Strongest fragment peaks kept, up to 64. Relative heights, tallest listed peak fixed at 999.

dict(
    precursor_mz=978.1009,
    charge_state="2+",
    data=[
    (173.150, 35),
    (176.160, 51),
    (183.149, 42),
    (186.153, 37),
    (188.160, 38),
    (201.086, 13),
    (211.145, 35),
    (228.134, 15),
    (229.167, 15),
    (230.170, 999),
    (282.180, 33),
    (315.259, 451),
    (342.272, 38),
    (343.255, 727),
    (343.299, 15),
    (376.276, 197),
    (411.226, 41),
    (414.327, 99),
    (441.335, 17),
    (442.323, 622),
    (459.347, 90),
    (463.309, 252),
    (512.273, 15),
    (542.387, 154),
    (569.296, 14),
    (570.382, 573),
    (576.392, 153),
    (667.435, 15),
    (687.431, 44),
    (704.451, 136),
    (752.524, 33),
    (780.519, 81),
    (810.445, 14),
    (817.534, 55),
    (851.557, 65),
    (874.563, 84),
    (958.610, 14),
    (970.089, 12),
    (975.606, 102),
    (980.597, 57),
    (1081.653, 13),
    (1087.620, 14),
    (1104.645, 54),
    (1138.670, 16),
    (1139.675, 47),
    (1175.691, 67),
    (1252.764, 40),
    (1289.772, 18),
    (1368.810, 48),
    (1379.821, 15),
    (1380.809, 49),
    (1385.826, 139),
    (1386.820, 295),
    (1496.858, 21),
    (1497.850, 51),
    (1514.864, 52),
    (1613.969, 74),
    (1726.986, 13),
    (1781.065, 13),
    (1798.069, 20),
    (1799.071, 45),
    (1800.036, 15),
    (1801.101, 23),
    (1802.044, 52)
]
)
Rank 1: [TMT6plex]-IVQPLAETGLQLSK[TMT6plex] [99%]
Mods: a TMT 6/10/11-plex tag on the N-terminus and a TMT 6/10/11-plex tag on K14
Molecular formula: C83[13C]8H157N19[15N]2O25
Monoisotopic mass: 1954.1869 Da
Backbone bonds with an ion: 13 of 13
Protein: Acyl-CoA dehydrogenase family member 11 (ACAD11, Q709F0)
Organism: Homo sapiens
Measured neutral mass: 1954.187 Da
Cleavage: one end was not made by the enzyme
Ions assigned:
- int(PL-CO), 183.149
- int(AE), 201.086
- int(PL), 211.145
- int(VQ), 228.134
- cleaved tag, 230.170
- int(PLA), 282.180
- a1, 315.259
- b1, 343.255
- y1, 376.276
- int(PLAE), 411.226
- a2, 414.327
- b2, 442.323
- y2, 463.309
- int(PLAET), 512.273
- a3, 542.387
- int(PLAETG), 569.296
- b3, 570.382
- y3, 576.392
- b4, 667.435
- y4-NH3, 687.431
- y4, 704.451
- a5, 752.524
- b5, 780.519
- y5, 817.534
- b6, 851.557
- y6, 874.563
- y7, 975.606
- b7, 980.597
- b8, 1081.653
- y8-NH3, 1087.620
- y8, 1104.645
- b9, 1138.670
- y9, 1175.691
- b11, 1379.821
- y11, 1385.826
- y12-NH3, 1496.858

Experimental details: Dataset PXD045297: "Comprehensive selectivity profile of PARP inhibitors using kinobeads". Taxonomy: Homo sapiens. Cleavage enzyme: trypsin.